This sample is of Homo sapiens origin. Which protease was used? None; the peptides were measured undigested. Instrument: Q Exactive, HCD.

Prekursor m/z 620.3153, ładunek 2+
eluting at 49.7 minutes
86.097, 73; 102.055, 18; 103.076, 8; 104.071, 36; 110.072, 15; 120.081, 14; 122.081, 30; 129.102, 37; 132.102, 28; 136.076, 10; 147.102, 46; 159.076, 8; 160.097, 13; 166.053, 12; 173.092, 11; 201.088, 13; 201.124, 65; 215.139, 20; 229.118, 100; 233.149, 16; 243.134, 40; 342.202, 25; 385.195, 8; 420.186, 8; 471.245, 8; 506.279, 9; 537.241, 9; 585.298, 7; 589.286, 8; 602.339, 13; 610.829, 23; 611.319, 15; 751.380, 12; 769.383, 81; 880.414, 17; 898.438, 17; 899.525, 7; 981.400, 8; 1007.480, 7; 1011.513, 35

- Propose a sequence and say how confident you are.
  {"VELEPSHSQTL": "near certain"}

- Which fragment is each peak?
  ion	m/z
y1	132.102
y2	233.149
y5	585.298
y7	769.383
y7++	385.195
y9	1011.513
b2	229.118
b3	342.202
b4	471.245
b9	1007.480
y2-H2O	215.139
y7-H2O	751.380
y8-H2O	880.414
a2	201.124
internal-EL	243.134
internal-PSHSQ	537.241
immonium L/I	86.097
immonium E	102.055
immonium H	110.072

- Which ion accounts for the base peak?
  For m/z 229.118, the assignment is b2: the first 2 residues (VE), charge 1+.

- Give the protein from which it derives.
  SUN domain-containing ossification factor (SUCO, Q9UBS9), residues 719 to 729.

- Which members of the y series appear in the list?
  y1, y2, y5, y7 and y9.